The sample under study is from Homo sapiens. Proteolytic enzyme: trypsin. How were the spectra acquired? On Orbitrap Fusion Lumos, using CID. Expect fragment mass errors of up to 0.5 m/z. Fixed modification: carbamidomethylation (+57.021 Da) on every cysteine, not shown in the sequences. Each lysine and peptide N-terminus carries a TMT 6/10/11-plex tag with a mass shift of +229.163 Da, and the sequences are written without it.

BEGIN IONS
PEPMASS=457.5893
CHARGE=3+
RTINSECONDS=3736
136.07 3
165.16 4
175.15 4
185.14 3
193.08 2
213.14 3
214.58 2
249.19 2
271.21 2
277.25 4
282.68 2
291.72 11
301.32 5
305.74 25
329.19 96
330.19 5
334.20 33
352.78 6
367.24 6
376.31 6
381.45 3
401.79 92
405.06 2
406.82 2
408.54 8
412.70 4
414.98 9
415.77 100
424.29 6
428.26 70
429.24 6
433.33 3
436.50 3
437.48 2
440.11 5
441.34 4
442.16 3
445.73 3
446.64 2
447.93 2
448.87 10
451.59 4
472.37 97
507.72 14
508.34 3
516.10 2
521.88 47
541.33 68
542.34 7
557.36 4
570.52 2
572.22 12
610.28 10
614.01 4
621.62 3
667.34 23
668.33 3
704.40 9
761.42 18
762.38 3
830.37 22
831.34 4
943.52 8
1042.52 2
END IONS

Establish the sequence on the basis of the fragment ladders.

Precursor record: m/z 457.5893 | charge 3+ | neutral mass 1369.746 Da.

Here is the y series, read from the C-terminus and starting from water plus a proton (19.018):
y1 175.15: +156.13 = R
y3 329.19: +154.04 = a gap (could be G + P, in either order)
y4 428.26: +99.07 = V
y5 541.33: +113.07 = L/I
y6 704.40: +163.07 = Y
y7 761.42: +57.02 = G
Subtract the last y ion from the whole peptide (MH+): 609.33 = an unresolved gap

b ions in order from the N-terminus, measured from a proton (1.007):
b1 367.24: +366.23 = H with the terminal +229.16
b2 424.29: +57.05 = G
b3 610.28: +185.99 = W
b4 667.34: +57.06 = G
b5 830.37: +163.03 = Y
b6 943.52: +113.15 = L/I
b7 1042.52: +99.00 = V
How far from the last b ion to MH+ minus water? 310.22 = a gap (could be F + Y, or M(+15.99) + Y, in either order)

The steps fix HGWGYLV(154.04 Da)R, where a mass stands for residues that they leave open. Read L as L or I.

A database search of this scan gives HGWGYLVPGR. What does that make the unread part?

Gap 154.04 -> PG (154.074)
Calculated mass 1369.746 Da; observed 1369.746 Da.

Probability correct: 0.99
Ions assigned: 175.15 [y1] | 329.19 [y3] | 165.16 [y3++] | 428.26 [y4] | 214.58 [y4++] | 541.33 [y5] | 271.21 [y5++] | 704.40 [y6] | 352.78 [y6++] | 761.42 [y7] | 381.45 [y7++] | 367.24 [b1] | 424.29 [b2] | 610.28 [b3] | 305.74 [b3++] | 667.34 [b4] | 334.20 [b4++] | 830.37 [b5] | 415.77 [b5++] | 943.52 [b6] | 472.37 [b6++] | 1042.52 [b7] | 521.88 [b7++] | 136.07 [imm Y] | 429.24 [y4 iso1] | 542.34 [y5 iso1] | 668.33 [b4 iso1] | 762.38 [y7 iso1] | 831.34 [b5 iso1]